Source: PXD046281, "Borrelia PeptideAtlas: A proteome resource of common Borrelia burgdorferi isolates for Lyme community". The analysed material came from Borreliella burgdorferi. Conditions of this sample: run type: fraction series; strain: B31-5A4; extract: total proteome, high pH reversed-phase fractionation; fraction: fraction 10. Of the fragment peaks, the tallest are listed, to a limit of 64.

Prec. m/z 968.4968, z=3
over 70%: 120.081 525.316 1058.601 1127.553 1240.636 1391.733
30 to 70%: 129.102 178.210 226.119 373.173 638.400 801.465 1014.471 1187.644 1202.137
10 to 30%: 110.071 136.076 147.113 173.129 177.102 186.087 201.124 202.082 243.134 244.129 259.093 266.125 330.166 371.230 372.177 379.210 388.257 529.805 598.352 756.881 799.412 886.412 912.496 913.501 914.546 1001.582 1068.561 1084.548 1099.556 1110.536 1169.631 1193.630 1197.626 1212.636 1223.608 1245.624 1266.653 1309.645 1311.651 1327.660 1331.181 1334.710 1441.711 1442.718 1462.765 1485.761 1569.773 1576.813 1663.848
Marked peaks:
mz,ion
147.113,y1
388.257,y3
525.316,y4
638.400,y5
801.465,y6
914.546,y7
1001.582,y8
1058.601,y9
529.805,y9^2
1187.644,y10
1334.710,y11
1391.733,y12
1462.765,y13
1576.813,y14
1663.848,y15
1202.137,y21^2
1266.653,y22^2
1331.181,y23^2
243.134,b2
372.177,b3
1014.471,b8
1127.553,b9
1240.636,b10
1327.660,b11
1441.711,b12
756.881,b13^2
1569.773,b14
129.102,y1-18
371.230,y3-17
1169.631,y10-18
1193.630,y21-17^2
1223.608,b10-17
1309.645,b11-18
1099.556,a9
1212.636,a10
173.129,IS-28 internal
186.087,NA internal
201.124,IS internal
202.082,SN internal
259.093,EE internal
266.125,HQ internal
379.210,IHQ internal
110.071,imm(H)
120.081,imm(F)
136.076,imm(Y)
1442.718,b12 iso1
Match: [Acetyl]-SLEEPMRQ[Deamidated]IISNAGFEGSIYIHQIK (confidence 90%)
Mods: acetylation on the N-terminus and deamidation on Q8
Formula: C129H203N33O41S
Theoretical neutral mass: 2902.4535 Da
Matched intensity: 78%
Residues whose order the peaks leave open: S1-L2, P5-Q8, Q23-I24